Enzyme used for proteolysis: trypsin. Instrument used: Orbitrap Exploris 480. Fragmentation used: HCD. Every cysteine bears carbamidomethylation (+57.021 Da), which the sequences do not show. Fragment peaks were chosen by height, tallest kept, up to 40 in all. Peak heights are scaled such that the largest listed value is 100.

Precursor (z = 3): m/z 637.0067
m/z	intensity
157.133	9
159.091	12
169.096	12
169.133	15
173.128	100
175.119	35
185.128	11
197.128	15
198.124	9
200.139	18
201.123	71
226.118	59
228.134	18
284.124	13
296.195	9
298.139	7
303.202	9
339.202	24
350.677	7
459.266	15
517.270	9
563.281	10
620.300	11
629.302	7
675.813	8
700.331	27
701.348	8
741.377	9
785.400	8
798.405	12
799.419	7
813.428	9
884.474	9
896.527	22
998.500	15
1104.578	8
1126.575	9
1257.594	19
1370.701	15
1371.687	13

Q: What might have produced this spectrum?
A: SLLPQLMQNAIHMEGVK
Match confidence: 99%

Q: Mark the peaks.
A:
int. AI-CO 157.133
a2 173.128
int. AI 185.128
int. PQ-CO 198.124
b2 201.123
int. PQ 226.118
b3-H2O 296.195
y3 303.202
int. LPQ 339.202
y6(2+) 350.677
y5 563.281
y11-H2O(2+) 620.300
y11(2+) 629.302
y6 700.331
y13-NH3(2+) 741.377
y14(2+) 798.405
y7 813.428
y8 884.474
y9 998.500
y10 1126.575
y11 1257.594
y12 1370.701

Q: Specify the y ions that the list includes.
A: y3, y5, y6, y7, y8, y9, y10, y11, y12 and y14.

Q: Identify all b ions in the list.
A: b2.

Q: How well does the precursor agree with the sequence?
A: The calculated value is m/z 637.0060, and the resulting error is +1.1 ppm.